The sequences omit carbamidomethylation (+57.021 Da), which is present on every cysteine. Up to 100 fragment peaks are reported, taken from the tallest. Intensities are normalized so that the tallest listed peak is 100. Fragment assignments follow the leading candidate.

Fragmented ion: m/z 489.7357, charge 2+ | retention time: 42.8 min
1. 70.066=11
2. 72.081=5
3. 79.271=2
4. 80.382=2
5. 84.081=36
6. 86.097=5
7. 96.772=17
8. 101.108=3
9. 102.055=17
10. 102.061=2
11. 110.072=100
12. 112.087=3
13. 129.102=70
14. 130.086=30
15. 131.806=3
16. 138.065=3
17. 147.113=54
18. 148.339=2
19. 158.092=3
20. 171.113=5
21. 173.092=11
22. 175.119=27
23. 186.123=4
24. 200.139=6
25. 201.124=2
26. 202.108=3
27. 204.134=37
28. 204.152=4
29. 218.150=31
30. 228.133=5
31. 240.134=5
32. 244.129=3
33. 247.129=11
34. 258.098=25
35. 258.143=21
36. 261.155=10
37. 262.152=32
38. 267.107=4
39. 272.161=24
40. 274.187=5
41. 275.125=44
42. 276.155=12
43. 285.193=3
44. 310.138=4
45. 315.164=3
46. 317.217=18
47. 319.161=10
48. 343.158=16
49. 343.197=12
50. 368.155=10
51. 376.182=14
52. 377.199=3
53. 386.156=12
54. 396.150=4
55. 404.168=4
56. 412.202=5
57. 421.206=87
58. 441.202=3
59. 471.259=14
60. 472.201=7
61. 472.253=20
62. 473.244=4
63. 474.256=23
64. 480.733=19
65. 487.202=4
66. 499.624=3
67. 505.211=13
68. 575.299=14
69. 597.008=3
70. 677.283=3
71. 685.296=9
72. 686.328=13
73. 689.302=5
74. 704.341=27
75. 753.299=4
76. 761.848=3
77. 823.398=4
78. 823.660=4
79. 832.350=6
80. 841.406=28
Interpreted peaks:
mz,ion
147.113,y1
276.155,y2
377.199,y3
474.256,y4
575.299,y5
704.341,y6
841.406,y7
421.206,y7^2
275.125,b2
404.168,b3
505.211,b4
832.350,b7
129.102,y1-H2O
130.086,y1-NH3
258.143,y2-H2O
686.328,y6-H2O
823.398,y7-H2O
412.202,y7-H2O^2
386.156,b3-H2O
487.202,b4-H2O
685.296,b6-H2O
343.158,b6-H2O^2
247.129,a2
480.733,parent-H2O^2
267.107,HE internal
368.155,HET internal
70.066,imm. P
84.081,imm. K-NH3
101.108,imm. K
102.055,imm. E
110.072,imm. H
What it could be: {"HHETPTEK": 0.99}
Chemical formula: C41H63N13O15 | Precursor error: +0.2 ppm | Matched intensity: 62% | Bond coverage: 7 of 7 | Precursor neutral mass: 977.457 Da | Order taken from the database: none

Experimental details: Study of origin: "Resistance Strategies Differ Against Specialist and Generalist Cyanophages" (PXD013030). Sample conditions: organism: Synechococcus; treatment: cyanophage infection. The sample was digested using trypsin. Spectra from Q Exactive, fragmentation method HCD.